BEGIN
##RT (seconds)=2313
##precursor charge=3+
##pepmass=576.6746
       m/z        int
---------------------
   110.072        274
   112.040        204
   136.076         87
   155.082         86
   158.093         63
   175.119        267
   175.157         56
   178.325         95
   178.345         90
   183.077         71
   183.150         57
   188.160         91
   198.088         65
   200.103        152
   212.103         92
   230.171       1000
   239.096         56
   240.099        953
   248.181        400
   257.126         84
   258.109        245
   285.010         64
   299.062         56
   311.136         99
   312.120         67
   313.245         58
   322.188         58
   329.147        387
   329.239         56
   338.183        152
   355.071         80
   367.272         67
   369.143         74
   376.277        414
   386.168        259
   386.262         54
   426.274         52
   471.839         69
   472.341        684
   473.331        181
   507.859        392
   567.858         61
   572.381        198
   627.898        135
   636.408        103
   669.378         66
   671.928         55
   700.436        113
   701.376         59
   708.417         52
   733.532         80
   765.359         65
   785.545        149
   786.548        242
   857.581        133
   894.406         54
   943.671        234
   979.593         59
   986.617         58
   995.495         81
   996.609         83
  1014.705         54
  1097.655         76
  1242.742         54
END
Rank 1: [+42.0106]-SQAGAQEAPIK[+229.1629]K[+229.1629]
ID confidence: 0.99
Modified residues: acetylation on the N-terminus, a TMT 6/10/11-plex tag on K11 and a TMT 6/10/11-plex tag on K12 | Theoretical neutral mass: 1726.9983 Da | Explained intensity: 58% | Source protein: Musculoskeletal embryonic nuclear protein 1 (MUSTN1, Q8IVN3) | Location: 2-13 | Protein's organism: Homo sapiens | Observed mass: 1727.002 Da
Ion assignments:
mz,ion
200.10,int. QA
230.17,cleaved tag
240.10,b2-H2O
257.13,int. QAG
258.11,b2
311.14,b3-H2O
312.12,b3-NH3
329.15,b3
367.27,y2^2
369.14,b4-NH3
376.28,y1
386.17,b4
472.34,y4^2
507.86,y5^2
572.38,y6^2
627.90,y7-NH3^2
636.41,y7^2
671.93,y8^2
700.44,y9^2
733.53,y2
943.67,y4
1014.71,y5

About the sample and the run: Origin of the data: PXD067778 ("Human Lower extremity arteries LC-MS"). Source organism: Homo sapiens. Lower extremity artery tissue from amputations; proteins digested and TMT6-labelled, pooled, analysed by LC-MS/MS on a TripleTOF 5600 with a 95 min gradient, two repeat injections. The sample: material: lower extremity artery. Digestion of the proteins employed trypsin. MS/MS on TripleTOF 5600, fragmentation by HCD.